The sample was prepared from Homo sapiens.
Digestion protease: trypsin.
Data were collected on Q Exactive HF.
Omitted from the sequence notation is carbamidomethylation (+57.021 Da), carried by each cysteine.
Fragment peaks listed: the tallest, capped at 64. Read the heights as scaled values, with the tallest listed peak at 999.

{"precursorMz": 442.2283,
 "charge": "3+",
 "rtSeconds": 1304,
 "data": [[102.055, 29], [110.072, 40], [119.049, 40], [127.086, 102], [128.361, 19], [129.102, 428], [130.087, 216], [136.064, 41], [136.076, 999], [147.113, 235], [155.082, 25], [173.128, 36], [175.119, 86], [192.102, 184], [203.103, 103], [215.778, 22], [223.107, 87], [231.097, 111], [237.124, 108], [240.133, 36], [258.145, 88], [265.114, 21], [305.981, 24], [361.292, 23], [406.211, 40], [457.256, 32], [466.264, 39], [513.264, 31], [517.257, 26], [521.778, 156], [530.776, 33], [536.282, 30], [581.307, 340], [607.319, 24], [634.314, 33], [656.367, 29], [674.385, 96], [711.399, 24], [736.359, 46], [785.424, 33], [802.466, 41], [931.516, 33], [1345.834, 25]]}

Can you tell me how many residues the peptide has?
Number of residues: 10.

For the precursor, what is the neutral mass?
It comes to 1323.663 Da, via (m/z − 1.00728) × 3.

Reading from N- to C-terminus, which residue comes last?
K, lysine.

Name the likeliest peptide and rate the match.
YTEEKERLEK
ID confidence: 99%
Lower-ranked matches: n/a

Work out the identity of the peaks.
147.113 y1 | 674.385 y5 | 802.466 y6 | 931.516 y7 | 466.264 y7++ | 530.776 y8++ | 581.307 y9++ | 265.114 b2 | 129.102 y1-H2O | 130.087 y1-NH3 | 258.145 y2-H2O | 656.367 y5-H2O | 457.256 y7-H2O++ | 521.778 y8-H2O++ | 237.124 a2 | 203.103 int. TE-CO | 231.097 int. TE | 102.055 Imm-E | 136.076 Imm-Y

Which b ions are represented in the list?
b2.

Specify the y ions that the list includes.
y1, y5, y6, y7, y8 and y9.